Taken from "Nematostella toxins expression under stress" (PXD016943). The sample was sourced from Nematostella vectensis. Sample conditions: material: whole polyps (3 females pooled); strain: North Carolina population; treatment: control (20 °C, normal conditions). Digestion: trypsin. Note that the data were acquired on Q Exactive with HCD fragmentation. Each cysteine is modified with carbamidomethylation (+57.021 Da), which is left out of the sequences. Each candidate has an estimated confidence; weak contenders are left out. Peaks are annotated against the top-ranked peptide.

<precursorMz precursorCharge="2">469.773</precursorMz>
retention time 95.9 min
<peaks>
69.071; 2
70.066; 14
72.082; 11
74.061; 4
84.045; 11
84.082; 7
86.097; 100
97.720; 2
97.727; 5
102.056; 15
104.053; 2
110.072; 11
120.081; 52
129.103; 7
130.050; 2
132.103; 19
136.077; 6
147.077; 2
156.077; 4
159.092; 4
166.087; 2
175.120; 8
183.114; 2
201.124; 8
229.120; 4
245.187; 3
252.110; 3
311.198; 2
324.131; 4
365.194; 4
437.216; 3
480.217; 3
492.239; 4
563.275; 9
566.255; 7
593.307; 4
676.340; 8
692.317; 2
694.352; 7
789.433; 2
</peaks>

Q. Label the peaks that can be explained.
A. 74.061 imm T, 86.097 imm L/I, 110.072 imm H, 132.103 y1, 201.124 internal-ID-CO, 229.120 internal-ID, 245.187 y2, 252.110 b3, 365.194 b4, 480.217 b5, 593.307 b6, 676.340 b7-H2O, 694.352 b7, 789.433 b8-H2O

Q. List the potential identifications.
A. GGHIDITIL
Confidence: very strong, 99%